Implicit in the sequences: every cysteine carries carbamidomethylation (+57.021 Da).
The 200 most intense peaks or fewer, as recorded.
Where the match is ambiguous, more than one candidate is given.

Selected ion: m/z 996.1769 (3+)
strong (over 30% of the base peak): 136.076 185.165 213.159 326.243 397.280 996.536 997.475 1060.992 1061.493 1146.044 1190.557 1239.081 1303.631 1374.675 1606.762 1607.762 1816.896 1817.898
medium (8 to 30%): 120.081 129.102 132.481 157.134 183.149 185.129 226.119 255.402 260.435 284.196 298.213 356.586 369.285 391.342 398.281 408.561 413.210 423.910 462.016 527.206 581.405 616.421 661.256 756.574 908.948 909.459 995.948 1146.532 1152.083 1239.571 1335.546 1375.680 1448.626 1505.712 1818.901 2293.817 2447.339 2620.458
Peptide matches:
1. IVLAIADGLGSCPITMALDDDDDNLLKK, probability 0.90
PTMs: only the fixed ones
Elemental formula: C128H216N32O45S2
Monoisotopic mass: 2985.5039 Da
Matched intensity: 61%
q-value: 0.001
Protein: (rape) hypothetical protein (DARMORV10_C03P29520.1, A0A816I943)
Protein positions: 101-128
Precursor neutral mass: 2985.509 Da
Peaks accounted for: 129.10 [y_1-H2O]; 157.13 [internal-LA-CO]; 185.13 [internal-LA]; 185.17 [a_2]; 213.16 [b_2]; 284.20 [internal-VLA]; 298.21 [internal-LAI]; 326.24 [b_3]; 369.29 [a_4]; 397.28 [b_4]; 398.28 [b_4 isotope]; 581.41 [b_6]; 908.95 [y_16^2+]; 1060.99 [y_19^2+]; 1061.49 [y_19^2+ isotope]; 1146.04 [y_21^2+]; 1190.56 [y_10]; 1239.08 [y_23^2+]; 1303.63 [y_11]; 1374.68 [y_12]; 1375.68 [y_12 isotope]; 1505.71 [y_13]; 1606.76 [y_14]; 1607.76 [y_14 isotope]; 1816.90 [y_16]; 1817.90 [y_16 isotope]; 1818.90 [y_16 2nd isotope]

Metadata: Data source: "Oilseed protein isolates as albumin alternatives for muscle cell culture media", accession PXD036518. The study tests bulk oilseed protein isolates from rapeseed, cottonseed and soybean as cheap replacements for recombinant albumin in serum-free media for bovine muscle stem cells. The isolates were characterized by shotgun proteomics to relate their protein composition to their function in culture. Experimental condition: organism: Brassica napus; material: rapeseed protein isolate; extract: alkaline extraction, acid precipitation, soluble at pH 7.2, ultrafiltration 3 kDa. Digestion was done with trypsin. MS instrument: Orbitrap Exploris 480 | fragmentation: HCD.